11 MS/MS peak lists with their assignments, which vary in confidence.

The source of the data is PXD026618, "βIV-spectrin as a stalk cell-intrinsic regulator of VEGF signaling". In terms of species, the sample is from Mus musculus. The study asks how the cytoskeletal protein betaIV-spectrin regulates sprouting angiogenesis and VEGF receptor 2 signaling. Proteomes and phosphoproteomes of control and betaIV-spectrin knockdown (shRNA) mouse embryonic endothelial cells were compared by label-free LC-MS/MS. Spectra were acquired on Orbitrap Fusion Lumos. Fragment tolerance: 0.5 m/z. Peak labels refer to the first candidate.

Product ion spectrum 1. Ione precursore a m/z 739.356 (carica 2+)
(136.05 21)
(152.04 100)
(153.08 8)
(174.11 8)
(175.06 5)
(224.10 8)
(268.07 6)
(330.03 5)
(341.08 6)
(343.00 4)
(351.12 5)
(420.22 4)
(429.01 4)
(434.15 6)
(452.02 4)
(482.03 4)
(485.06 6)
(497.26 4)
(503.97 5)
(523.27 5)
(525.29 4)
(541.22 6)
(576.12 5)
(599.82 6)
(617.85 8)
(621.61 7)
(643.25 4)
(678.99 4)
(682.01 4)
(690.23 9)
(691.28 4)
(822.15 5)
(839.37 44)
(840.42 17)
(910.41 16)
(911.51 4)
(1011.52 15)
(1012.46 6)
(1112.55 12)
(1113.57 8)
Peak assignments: 175.06 -> y1 +R, 343.00 -> y3 +AP, 485.06 -> y5 +AA, 643.25 -> y7 +SA, 839.37 -> y9 +PV, 420.22 -> y9++, 910.41 -> y10 +A, 1011.52 -> y11 +T, 1112.55 -> y12 +T, 268.07 -> b3-H3PO4, 541.22 -> b6-H3PO4, 690.23 -> precursor-H3PO4++, 840.42 -> y9 M+1, 911.51 -> y10 M+1, 1012.46 -> y11 M+1, 1113.57 -> y12 M+1
Hits:
  S(+79.97)PTTTAPVSAAAAPR	95%
Formula: C59H101N18O24P
Matched intensity: 41%
Organism: Mus musculus
Precursor neutral mass: 1476.697 Da

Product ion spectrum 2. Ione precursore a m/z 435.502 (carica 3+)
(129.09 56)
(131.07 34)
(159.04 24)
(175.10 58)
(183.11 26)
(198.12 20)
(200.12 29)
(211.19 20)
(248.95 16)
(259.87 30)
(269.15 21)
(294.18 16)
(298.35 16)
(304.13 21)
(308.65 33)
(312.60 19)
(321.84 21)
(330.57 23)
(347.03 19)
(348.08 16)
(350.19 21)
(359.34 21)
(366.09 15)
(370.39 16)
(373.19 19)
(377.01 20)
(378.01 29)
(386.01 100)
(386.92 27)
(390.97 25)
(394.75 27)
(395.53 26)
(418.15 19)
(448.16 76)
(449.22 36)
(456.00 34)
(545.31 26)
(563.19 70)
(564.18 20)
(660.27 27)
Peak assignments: 175.10 -> y1 +R, 304.13 -> y2 +E, 448.16 -> y4 +GS, 563.19 -> y5 +D, 660.27 -> y6 +P, 330.57 -> y6++, 200.12 -> b2 +AK, 373.19 -> y3-H2O, 183.11 -> b2-NH3, 269.15 -> b3-H3PO4, 366.09 -> b4-H3PO4, 564.18 -> y5 M+1
Hits:
  AKS(+79.97)PT(+79.97)PDGSER	99%
Formula: C46H79N15O25P2
Matched intensity: 35%
Organism: Mus musculus
Precursor neutral mass: 1303.484 Da

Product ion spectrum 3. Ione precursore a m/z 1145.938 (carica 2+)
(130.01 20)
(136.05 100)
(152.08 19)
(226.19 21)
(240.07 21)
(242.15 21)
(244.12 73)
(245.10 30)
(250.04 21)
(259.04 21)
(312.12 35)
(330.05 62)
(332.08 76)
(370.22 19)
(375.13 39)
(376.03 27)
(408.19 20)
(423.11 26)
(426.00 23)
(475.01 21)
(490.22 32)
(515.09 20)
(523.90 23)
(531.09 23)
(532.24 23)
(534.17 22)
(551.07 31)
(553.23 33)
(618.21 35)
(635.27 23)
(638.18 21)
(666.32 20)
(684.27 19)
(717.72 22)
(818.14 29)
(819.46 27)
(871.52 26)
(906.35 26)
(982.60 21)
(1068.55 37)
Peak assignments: no assignments
Hits: unidentified
Precursor neutral mass: 2289.861 Da

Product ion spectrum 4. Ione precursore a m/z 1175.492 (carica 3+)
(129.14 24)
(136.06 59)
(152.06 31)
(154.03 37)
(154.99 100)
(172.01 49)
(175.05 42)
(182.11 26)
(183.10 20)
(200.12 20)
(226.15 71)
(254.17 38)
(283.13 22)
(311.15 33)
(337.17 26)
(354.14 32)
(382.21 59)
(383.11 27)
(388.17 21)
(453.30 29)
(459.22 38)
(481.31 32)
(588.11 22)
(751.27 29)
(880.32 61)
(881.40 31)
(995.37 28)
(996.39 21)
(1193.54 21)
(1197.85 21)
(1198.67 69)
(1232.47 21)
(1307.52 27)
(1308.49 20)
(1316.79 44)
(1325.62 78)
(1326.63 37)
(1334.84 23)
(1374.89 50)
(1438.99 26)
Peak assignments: no assignments
Hits: no confident match
Precursor neutral mass: 3523.454 Da

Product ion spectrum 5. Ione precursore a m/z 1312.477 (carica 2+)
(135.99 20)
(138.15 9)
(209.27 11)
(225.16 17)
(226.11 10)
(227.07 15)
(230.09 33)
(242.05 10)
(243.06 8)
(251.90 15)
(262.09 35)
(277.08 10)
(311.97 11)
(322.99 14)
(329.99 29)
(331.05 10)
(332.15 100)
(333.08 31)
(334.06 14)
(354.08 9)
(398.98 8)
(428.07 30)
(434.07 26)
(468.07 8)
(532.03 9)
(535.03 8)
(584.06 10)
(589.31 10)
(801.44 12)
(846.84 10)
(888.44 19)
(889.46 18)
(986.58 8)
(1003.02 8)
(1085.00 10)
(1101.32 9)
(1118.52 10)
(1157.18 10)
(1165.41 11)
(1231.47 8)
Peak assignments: no assignments
Hits: none found
Precursor neutral mass: 2622.939 Da

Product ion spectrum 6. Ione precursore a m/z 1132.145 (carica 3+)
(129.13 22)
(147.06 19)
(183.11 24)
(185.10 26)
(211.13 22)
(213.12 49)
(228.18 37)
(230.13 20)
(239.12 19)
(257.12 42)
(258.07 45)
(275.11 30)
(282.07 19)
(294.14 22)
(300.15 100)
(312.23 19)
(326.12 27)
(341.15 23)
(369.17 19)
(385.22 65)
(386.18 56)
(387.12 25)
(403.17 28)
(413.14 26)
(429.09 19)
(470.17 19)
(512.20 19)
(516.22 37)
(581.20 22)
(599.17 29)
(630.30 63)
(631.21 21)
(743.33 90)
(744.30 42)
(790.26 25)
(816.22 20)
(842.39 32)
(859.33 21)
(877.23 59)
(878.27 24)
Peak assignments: no assignments
Hits: no confident match
Precursor neutral mass: 3393.413 Da

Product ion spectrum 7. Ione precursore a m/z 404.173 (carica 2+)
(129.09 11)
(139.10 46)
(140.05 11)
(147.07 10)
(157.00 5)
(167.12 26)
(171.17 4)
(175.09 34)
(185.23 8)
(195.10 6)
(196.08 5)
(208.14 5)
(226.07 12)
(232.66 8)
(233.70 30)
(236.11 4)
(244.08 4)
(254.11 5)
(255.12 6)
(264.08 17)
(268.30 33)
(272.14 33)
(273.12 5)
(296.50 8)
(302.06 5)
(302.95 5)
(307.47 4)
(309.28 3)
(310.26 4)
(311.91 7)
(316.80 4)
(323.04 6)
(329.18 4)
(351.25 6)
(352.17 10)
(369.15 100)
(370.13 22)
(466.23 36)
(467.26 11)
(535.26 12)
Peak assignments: 272.14 -> y2 +PR, 369.15 -> y3 +P, 466.23 -> y4 +P, 233.70 -> y4++, 254.11 -> y2-H2O, 255.12 -> y2-NH3, 351.25 -> y3-H2O, 352.17 -> y3-NH3, 268.30 -> y5-H3PO4++, 244.08 -> b3-H3PO4, 147.07 -> a2, 175.09 -> y1 or b2, 535.26 -> b6-H3PO4 or y5-H3PO4, 370.13 -> y3 M+1, 467.26 -> y4 M+1
Hits:
  SSS(+79.97)PPPR	80%
  SS(+79.97)SPPPR	10%
  S(+79.97)SSPPPR	5%
Precursor neutral mass: 806.331 Da

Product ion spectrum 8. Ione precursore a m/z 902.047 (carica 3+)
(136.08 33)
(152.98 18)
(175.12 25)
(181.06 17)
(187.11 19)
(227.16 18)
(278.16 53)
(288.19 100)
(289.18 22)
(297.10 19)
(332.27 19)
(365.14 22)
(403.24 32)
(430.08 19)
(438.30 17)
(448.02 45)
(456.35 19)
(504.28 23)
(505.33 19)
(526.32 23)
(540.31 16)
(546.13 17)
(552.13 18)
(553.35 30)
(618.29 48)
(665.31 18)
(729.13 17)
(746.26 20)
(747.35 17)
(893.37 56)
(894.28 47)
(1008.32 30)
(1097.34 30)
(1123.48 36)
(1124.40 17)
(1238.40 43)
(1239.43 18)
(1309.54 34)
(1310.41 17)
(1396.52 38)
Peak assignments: 175.12 -> y1 +R, 288.19 -> y2 +L, 403.24 -> y3 +D, 504.28 -> y4 +T, 618.29 -> y5 +N, 746.26 -> y6 +Q, 893.37 -> y7 +F, 1008.32 -> y8 +D, 1123.48 -> y9 +D, 1238.40 -> y10 +D, 1309.54 -> y11 +A, 1396.52 -> y12 +S, 181.06 -> b2-H3PO4, 278.16 -> b3-H3PO4, 365.14 -> b4-H3PO4, 546.13 -> b5-H3PO4, 1124.40 -> y9 M+1, 1239.43 -> y10 M+1, 1310.41 -> y11 M+1
Hits:
  T(+79.97)PPST(+79.97)PPATANLSADDDFQNTDLR	75%
  T(+79.97)PPS(+79.97)TPPATANLSADDDFQNTDLR	10%
  T(+79.97)PPSTPPAT(+79.97)ANLSADDDFQNTDLR	5%
Organism: Mus musculus
Precursor neutral mass: 2703.119 Da

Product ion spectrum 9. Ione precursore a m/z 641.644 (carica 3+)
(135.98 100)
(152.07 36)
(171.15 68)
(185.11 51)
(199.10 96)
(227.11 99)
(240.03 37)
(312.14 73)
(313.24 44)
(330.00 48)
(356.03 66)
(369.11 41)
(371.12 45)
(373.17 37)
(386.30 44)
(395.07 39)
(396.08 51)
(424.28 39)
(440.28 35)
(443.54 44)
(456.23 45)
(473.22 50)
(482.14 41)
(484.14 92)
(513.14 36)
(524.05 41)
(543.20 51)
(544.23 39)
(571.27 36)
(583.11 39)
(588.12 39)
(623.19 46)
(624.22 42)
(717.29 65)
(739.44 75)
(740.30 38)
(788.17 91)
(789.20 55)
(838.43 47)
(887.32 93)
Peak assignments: 571.27 -> y4, 739.44 -> b7, 838.43 -> b8 +V, 473.22 -> y4-H3PO4, 717.29 -> y6-H3PO4, 543.20 -> b5 or y9++, 740.30 -> b7 M+1
Hits:
  LSVQDPVVVVAEDS(+79.97)QEK as its M+1 isotope	99%
Formula: C79H133N20O33P
Matched intensity: 17%
Organism: Mus musculus
Precursor neutral mass: 1921.910 Da (M+1 peak)

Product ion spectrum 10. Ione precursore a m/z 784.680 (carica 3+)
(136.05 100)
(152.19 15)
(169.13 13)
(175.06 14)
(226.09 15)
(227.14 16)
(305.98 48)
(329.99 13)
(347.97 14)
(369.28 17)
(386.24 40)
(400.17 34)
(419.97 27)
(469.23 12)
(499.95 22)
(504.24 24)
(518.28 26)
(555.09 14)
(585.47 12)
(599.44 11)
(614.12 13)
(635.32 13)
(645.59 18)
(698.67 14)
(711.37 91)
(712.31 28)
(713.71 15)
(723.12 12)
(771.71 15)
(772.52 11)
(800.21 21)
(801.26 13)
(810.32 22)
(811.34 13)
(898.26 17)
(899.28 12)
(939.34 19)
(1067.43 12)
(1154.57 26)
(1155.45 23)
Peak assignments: 175.06 -> y1 +R, 386.24 -> y3 +PN, 711.37 -> y6 +PVE, 810.32 -> y7 +V, 939.34 -> y8 +E, 1067.43 -> y9 +Q, 1154.57 -> y10 +S, 898.26 -> b8, 518.28 -> b9++ +H, 771.71 -> b13++, 226.09 -> b2-H2O, 227.14 -> b2-NH3, 469.23 -> b9-H3PO4++, 400.17 -> b4-H3PO4 or b10+++, 723.12 -> b13-H3PO4++ or y19-H3PO4+++, 136.05 -> Imm-Y, 712.31 -> y6 M+1, 811.34 -> y7 M+1, 899.28 -> b8 M+1, 1155.45 -> y10 M+1
Hits:
  SRSS(+79.97)PSTDHYSQEVPVEPNR	65%
  SRS(+79.97)SPSTDHYSQEVPVEPNR	15%
  S(+79.97)RSSPSTDHYSQEVPVEPNR	10%
  SRSSPS(+79.97)TDHYSQEVPVEPNR	5%
Organism: Mus musculus
Precursor neutral mass: 2351.018 Da

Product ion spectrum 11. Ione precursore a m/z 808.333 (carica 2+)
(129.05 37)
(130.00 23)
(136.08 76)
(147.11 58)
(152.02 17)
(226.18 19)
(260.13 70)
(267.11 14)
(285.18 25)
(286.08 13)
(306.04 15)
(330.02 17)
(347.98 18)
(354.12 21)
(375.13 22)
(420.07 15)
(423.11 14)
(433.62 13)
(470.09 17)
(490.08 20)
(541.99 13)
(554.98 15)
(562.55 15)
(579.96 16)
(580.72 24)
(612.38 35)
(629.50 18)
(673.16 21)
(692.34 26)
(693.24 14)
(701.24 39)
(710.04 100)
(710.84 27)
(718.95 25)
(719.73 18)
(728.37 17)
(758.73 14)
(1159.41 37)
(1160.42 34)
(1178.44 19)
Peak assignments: no assignments
Hits: none found
Precursor neutral mass: 1614.651 Da